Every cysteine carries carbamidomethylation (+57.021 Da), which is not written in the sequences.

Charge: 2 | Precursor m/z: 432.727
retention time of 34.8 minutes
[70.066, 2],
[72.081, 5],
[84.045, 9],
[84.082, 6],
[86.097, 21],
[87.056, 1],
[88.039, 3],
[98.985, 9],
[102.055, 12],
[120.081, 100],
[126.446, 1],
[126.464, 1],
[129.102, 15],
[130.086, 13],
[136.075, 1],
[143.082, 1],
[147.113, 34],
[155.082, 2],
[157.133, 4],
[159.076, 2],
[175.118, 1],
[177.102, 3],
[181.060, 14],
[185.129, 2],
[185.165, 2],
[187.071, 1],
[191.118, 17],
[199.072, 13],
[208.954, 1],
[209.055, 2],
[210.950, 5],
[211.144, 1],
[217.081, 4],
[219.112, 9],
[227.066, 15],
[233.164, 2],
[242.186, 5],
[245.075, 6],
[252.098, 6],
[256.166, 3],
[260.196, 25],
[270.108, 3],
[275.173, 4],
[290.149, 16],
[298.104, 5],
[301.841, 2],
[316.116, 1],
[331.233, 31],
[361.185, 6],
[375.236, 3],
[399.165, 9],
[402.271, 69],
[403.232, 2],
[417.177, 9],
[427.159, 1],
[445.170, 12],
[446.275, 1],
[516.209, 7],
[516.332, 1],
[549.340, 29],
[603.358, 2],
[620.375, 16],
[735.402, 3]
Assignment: EDAFAALK
Confidence in the match: almost certain
Monoisotopic mass: 863.4389 Da; Explained intensity: 83%; Backbone bonds with an ion: 7 of 7; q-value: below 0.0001; Neutral mass: 863.439 Da; Order not fixed by the main ion series: none
Annotated peaks: 84.045 (immonium E-H2O) | 84.082 (immonium K-NH3) | 86.097 (immonium L/I) | 88.039 (immonium D) | 102.055 (a1+) | 120.081 (immonium F) | 129.102 (y1-H2O+) | 130.086 (y1-NH3+) | 143.082 (internal AA) | 147.113 (y1+) | 157.133 (internal AL-CO) | 159.076 (internal DA-CO) | 185.129 (internal AL) | 187.071 (internal DA) | 191.118 (internal AF-CO) | 217.081 (a2+) | 219.112 (internal AF) | 227.066 (b2-H2O+) | 242.186 (y2-H2O+) | 245.075 (b2+) | 256.166 (internal AAL) | 260.196 (y2+) | 275.173 (y5++) | 290.149 (internal AFA) | 298.104 (b3-H2O+) | 316.116 (b3+) | 331.233 (y3+) | 361.185 (internal AFAA) | 402.271 (y4+) | 403.232 (internal FAAL) | 445.170 (b4-H2O+) | 516.209 (b5-H2O+) | 549.340 (y5+) | 620.375 (y6+) | 735.402 (y7+)

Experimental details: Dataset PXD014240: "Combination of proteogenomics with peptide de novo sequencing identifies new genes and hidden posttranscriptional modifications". This sample is of Sordaria macrospora origin. The peptides result from digestion with trypsin.